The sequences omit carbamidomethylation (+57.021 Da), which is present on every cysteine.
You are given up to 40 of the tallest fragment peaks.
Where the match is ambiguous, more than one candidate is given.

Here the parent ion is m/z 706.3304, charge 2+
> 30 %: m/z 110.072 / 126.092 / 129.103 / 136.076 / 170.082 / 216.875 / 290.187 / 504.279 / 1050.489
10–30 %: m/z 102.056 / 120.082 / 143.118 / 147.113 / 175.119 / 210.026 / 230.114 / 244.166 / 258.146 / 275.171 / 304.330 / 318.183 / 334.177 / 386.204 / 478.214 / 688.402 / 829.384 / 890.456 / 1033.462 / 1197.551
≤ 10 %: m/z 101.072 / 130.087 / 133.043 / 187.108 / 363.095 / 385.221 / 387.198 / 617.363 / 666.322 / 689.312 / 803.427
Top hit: K[Malonyl]FCSDAITQQK (prob. 0.99)
Formula: C59H94N16O22S
Calculated mass: 1410.6449 Da
Precursor mass error: +0.9 ppm
Matched intensity: 40%
Annotation: 101.072 Q immonium | 120.082 F immonium | 129.103 y1-H2O | 130.087 y1-NH3 | 133.043 C(cam) immonium | 147.113 y1 | 187.108 a1 | 258.146 y2-NH3 | 275.171 y2 | 334.177 a2 | 363.095 int. CSD | 385.221 y3-H2O | 386.204 y3-NH3 | 504.279 y4 | 617.363 y5 | 688.402 y6 | 803.427 y7 | 890.456 y8 | 1033.462 y9-NH3 | 1050.489 y9 | 1197.551 y10

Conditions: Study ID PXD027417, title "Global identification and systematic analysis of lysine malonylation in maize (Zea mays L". Source species: Zea mays. Qualitative survey of lysine malonylation in maize young leaves. Leaf protein pooled from three plants was digested, fractionated and enriched with an anti-malonyllysine antibody, then analysed by LC-MS/MS to map malonylation sites; there is no comparison between conditions. Experimental condition: strain: Qingnong-11; material: young leaves; time: four-leaf stage; setting: greenhouse, 25 °C; extract: anti-malonyllysine antibody enrichment of tryptic peptides. Digestion protease: trypsin. MS2 spectra: HCD, acquired on Q Exactive Plus.